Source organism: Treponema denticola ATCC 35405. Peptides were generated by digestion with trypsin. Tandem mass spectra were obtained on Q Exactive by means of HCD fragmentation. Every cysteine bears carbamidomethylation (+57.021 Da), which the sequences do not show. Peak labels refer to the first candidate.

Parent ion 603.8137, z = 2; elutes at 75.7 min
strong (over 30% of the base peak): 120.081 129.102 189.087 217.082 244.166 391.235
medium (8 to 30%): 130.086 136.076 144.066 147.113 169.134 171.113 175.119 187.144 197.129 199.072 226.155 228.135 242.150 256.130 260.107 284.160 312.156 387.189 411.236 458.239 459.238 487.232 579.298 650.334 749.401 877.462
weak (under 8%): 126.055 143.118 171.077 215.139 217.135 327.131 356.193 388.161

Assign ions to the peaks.
120.081 → immonium F
129.102 → y1-H2O
130.086 → y1-NH3
143.118 → internal IG-CO
147.113 → y1
171.113 → internal IG
187.144 → internal TI-CO
189.087 → a2
197.129 → internal TI-H2O
199.072 → b2-H2O
215.139 → internal TI
217.082 → b2
226.155 → y2-H2O
228.135 → internal GAV
242.150 → internal IGA
244.166 → y2
260.107 → internal AGM
312.156 → b3-H2O
387.189 → b4
391.235 → y3
579.298 → y5
650.334 → y6
749.401 → y7
877.462 → y9

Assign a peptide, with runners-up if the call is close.
#1 DTIGAVAGMFPK	0.99

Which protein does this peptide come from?
Hemin-binding protein B (hbpB, Q73L11), residues 210 to 221.

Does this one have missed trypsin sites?
No site was missed.

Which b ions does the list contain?
b2 and b4.